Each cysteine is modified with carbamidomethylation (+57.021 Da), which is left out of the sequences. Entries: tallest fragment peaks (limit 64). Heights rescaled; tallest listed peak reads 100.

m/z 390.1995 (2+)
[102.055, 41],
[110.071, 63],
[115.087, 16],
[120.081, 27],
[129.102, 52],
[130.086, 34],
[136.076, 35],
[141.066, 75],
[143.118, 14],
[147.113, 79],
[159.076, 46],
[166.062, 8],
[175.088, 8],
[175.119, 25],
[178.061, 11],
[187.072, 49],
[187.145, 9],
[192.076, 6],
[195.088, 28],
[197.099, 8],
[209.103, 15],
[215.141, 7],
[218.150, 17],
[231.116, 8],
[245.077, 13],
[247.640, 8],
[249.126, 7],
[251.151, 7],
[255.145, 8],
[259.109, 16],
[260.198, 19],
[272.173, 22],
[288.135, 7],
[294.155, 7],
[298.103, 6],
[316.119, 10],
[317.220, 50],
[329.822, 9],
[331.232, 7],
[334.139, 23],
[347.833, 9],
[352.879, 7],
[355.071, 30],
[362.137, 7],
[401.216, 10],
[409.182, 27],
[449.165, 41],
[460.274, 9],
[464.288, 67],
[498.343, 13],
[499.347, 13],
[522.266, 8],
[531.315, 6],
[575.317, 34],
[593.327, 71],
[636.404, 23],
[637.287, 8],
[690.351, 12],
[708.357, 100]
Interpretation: AN(deam)EFGIK (prob. 99%)
PTMs: deamidation on N2
Chemical formula: C35H54N8O12
Theoretical neutral mass: 778.3861 Da
Mass error: -2.1 ppm
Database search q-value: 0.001
Taxon: Saccharomyces cerevisiae
Assigned peaks:
| m/z | ion |
|---|---|
| 708.357 | y6 |
| 147.113 | y1 |
| 593.327 | y5 |
| 464.288 | y4 |
| 129.102 | y1-H2O |
| 317.220 | y3 |
| 187.072 | b2 |
| 159.076 | a2 |
| 102.055 | immonium E |
| 449.165 | internal N(deam)EFG |
| 130.086 | y1-NH3 |
| 575.317 | y5-H2O |
| 120.081 | immonium F |
| 334.139 | internal EFG |
| 260.198 | y2 |
| 245.077 | internal N(deam)E |
| 690.351 | y6-H2O |
| 298.103 | b3-H2O |

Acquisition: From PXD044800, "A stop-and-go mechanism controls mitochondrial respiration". The sample material stems from Saccharomyces cerevisiae. Sample details: material: mitochondria. Digestion protease: trypsin. The peptides were measured on Orbitrap Exploris 480.